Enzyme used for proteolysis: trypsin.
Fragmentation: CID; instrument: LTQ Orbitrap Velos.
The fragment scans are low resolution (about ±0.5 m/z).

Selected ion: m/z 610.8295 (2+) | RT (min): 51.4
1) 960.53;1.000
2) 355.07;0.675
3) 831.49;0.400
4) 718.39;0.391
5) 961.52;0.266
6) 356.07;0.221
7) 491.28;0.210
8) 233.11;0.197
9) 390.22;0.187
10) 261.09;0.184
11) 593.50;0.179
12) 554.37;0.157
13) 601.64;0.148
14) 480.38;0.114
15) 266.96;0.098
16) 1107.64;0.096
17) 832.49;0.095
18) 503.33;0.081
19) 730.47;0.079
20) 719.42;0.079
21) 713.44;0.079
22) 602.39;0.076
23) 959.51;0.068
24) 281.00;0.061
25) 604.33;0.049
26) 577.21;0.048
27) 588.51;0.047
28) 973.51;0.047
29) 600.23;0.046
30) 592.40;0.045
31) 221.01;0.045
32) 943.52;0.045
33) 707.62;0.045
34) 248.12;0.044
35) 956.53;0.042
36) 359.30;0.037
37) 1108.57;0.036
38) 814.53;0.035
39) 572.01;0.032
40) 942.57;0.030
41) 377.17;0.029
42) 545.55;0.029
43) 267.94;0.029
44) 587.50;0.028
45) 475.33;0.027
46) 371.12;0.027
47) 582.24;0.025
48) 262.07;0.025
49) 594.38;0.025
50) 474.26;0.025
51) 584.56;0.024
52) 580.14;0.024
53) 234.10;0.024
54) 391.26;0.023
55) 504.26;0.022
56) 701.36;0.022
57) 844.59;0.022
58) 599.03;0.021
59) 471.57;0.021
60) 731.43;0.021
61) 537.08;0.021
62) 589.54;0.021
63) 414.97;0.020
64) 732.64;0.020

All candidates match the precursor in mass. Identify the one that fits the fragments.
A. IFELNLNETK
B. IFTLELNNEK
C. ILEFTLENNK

Pick A, IFELNLNETK.

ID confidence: secure
Fragment assignments: 960.53 is y8 | 831.49 is y7 | 718.39 is y6 | 961.52 is y8 M+1 | 491.28 is y4 | 233.11 is a2 | 390.22 is b3 | 261.09 is b2 | 554.37 is y9^2 | 601.64 is precursor-H2O^2 | 1107.64 is y9 | 832.49 is y7 M+1 | 503.33 is b4 | 730.47 is b6 | 719.42 is y6 M+1 | 713.44 is b6-NH3 | 604.33 is y5 | 973.51 is b8 | 600.23 is b5-NH3 | 943.52 is y8-NH3 | 248.12 is y2 | 956.53 is b8-NH3 | 359.30 is y3-H2O | 1108.57 is y9 M+1 | 814.53 is y7-NH3 | 942.57 is y8-H2O | 377.17 is y3 | 475.33 is a4 | 474.26 is y4-NH3 | 391.26 is b3 M+1 | 504.26 is b4 M+1 | 701.36 is y6-NH3 | 844.59 is b7 | 731.43 is b6 M+1